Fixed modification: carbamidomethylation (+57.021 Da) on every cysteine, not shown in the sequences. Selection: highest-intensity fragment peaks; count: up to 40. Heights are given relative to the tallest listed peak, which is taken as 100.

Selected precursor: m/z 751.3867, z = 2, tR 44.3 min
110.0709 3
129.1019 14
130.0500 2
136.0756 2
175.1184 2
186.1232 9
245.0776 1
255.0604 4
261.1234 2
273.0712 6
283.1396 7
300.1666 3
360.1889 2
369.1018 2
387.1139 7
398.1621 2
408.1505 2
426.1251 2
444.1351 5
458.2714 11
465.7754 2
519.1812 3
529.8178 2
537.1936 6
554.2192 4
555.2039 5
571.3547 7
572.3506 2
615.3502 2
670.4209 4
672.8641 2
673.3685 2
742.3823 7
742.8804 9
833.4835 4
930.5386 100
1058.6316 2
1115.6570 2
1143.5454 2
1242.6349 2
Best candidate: [+42.0106]-DDNGKPYVLPSVR, very strong
Error: +1.1 ppm; Share of listed intensity explained: 83%; Bond coverage: 10 of 12; Protein match: Aspartate aminotransferase, mitochondrial (GOT2, P00505); Position in protein: 69-81; Precursor neutral mass: 1500.759 Da; Residues the ladder does not order: P10-V12
Annotation:
m/z 130.0500: a1
m/z 136.0756: imm(Y)
m/z 175.1184: y1
m/z 186.1232: int. GK
m/z 245.0776: a2
m/z 255.0604: b2-H2O
m/z 261.1234: int. PY
m/z 273.0712: b2
m/z 300.1666: int. NGK
m/z 360.1889: int. PYV
m/z 369.1018: b3-H2O
m/z 387.1139: b3
m/z 426.1251: b4-H2O
m/z 444.1351: b4
m/z 458.2714: y4
m/z 465.7754: y8^2+
m/z 529.8178: y9^2+
m/z 554.2192: b5-H2O
m/z 555.2039: b5-NH3
m/z 571.3547: y5
m/z 615.3502: y11^2+
m/z 670.4209: y6
m/z 672.8641: y12^2+
m/z 673.3685: y12^2+ isotope
m/z 742.3823: precursor-H2O^2+
m/z 742.8804: precursor-H2O^2+ isotope
m/z 833.4835: y7
m/z 930.5386: y8
m/z 1058.6316: y9
m/z 1115.6570: y10

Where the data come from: The biological material was derived from Homo sapiens. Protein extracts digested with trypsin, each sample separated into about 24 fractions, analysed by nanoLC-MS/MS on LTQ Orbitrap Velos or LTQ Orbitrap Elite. Enzyme: trypsin. Fragment ions were generated by HCD.